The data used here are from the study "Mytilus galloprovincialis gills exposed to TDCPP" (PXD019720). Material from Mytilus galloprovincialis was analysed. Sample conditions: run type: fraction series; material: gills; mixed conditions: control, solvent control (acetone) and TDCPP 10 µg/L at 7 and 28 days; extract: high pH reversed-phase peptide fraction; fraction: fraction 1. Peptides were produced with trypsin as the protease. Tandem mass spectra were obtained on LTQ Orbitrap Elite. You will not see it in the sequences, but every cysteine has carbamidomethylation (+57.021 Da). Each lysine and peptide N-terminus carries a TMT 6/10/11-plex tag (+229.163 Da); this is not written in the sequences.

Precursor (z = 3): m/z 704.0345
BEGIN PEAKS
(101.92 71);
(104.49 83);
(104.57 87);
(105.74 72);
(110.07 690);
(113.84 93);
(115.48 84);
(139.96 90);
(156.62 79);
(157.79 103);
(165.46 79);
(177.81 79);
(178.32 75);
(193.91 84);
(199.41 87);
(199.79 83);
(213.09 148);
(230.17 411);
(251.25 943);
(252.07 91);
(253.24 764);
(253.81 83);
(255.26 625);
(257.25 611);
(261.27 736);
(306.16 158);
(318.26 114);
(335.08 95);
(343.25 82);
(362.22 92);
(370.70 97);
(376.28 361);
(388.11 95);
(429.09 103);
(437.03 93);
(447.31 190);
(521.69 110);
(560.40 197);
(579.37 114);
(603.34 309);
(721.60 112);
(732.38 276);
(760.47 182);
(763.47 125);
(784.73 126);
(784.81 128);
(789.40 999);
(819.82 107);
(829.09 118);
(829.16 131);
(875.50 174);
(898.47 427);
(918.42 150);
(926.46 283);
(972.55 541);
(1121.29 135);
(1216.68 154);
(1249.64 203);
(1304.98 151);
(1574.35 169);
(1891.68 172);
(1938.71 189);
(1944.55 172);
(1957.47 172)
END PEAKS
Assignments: y1 376.28; y2 447.31; y3 560.40; y5 760.47; y6 875.50; y7 972.55; b1 343.25; b3 603.34; b4 732.38; b5 789.40; b6 926.46; a6 898.47; immonium H 110.07; intact tag 230.17
Best candidate: LMEEGHPDPDAELAK (0.99)
Modifications: only the fixed ones
Chemical formula: C86[13C]8H150N20[15N]2O30S
Mass error: -0.1 ppm
Share of listed intensity explained: 37%
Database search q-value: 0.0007
From protein: RNA-binding protein 25 (MGAL_10B064059, A0A8B6GAV0)
Residues: 518-532
Neutral mass: 2109.082 Da